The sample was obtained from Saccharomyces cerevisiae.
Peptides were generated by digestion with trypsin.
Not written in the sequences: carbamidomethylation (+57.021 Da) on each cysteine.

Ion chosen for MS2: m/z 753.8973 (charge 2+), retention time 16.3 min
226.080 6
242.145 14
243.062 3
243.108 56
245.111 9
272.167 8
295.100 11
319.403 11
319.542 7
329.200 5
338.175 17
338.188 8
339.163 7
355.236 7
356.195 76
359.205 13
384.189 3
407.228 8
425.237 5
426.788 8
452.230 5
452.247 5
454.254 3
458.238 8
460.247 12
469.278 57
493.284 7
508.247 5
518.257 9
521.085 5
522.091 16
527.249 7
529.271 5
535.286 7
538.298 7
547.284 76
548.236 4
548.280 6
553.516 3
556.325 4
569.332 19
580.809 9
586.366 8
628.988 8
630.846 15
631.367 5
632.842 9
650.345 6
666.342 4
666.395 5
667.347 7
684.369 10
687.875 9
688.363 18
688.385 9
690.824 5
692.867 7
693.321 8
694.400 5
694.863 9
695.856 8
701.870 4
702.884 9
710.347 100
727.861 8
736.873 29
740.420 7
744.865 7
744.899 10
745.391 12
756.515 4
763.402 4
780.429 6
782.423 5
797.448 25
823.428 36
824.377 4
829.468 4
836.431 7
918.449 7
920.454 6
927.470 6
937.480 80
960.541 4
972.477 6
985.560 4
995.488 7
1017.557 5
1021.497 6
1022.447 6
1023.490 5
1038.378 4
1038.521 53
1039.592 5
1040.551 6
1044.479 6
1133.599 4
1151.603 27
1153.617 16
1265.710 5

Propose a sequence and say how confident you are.
NQLLTNIYSTSPR (confidence 0.99)

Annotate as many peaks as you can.
- b2-NH3, 226.080
- b2, 243.108
- y2, 272.167
- b3-H2O, 338.188
- b3-NH3, 339.163
- internal-QLL, 355.236
- b3, 356.195
- y3, 359.205
- b4-NH3, 452.247
- y4, 460.247
- b4, 469.278
- y5-H2O, 529.271
- y5, 547.284
- y11 2+, 632.842
- b6-NH3, 667.347
- b6, 684.369
- y12-H2O 2+, 687.875
- y12-NH3 2+, 688.363
- y6-NH3, 693.321
- y6, 710.347
- parent-H2O 2+, 744.899
- parent-NH3 2+, 745.391
- b7-NH3, 780.429
- b7, 797.448
- y7, 823.428
- y8-NH3, 920.454
- y8, 937.480
- y9-NH3, 1021.497
- y9, 1038.521
- y10-H2O, 1133.599
- y10, 1151.603

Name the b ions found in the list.
b2, b3, b4, b6 and b7.